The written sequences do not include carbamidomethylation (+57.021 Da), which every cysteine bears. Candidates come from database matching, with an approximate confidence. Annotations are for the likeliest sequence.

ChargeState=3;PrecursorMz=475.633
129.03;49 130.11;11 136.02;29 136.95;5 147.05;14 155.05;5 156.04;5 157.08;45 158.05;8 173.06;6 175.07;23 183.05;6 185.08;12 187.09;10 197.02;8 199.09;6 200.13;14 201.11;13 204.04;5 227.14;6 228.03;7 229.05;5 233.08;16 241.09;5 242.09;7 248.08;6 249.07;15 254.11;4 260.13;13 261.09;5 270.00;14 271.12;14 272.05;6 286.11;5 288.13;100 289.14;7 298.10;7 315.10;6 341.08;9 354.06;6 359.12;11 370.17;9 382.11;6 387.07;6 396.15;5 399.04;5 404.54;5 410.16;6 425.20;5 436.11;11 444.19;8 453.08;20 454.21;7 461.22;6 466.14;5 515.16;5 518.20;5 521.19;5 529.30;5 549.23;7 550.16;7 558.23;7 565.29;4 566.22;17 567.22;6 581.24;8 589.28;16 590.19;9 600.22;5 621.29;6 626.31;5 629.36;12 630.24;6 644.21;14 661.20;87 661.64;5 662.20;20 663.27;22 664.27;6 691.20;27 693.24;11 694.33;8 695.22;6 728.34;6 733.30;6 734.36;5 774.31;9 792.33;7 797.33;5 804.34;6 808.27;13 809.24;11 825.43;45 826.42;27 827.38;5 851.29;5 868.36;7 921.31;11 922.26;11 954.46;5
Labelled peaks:
m/z 147.05: y1
m/z 260.13: y2
m/z 187.09: y3++
m/z 558.23: y5
m/z 629.36: y6
m/z 728.34: y7
m/z 825.43: y8
m/z 185.08: b2
m/z 359.12: b4
m/z 600.22: b6
m/z 129.03: y1-H2O
m/z 254.11: b3-H2O
m/z 341.08: b4-H2O
m/z 157.08: a2
m/z 630.24: y6 M+1
m/z 826.42: y8 M+1
Possible sequences:
* ALSSIKPVANAIIK (firm, 99%)
Calculated monoisotopic mass: 1423.8762 Da
Share of listed intensity explained: 23%
Backbone bonds with an ion: 9 of 13
Source protein: Trypsin-co-occurring domain-containing protein (Tery_1734, Q114S8)
Protein positions: 77-90
Order not shown by the fragments: A1-L2, I5-K6, N10-A11

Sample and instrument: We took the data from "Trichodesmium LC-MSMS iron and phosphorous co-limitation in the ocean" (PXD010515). Species sampled: Trichodesmium erythraeum IMS101. Sample details: strain: IMS101. Cleavage enzyme: trypsin. The instrument used was Orbitrap Fusion. Low-resolution MS/MS; allow 0.5 m/z on fragment masses.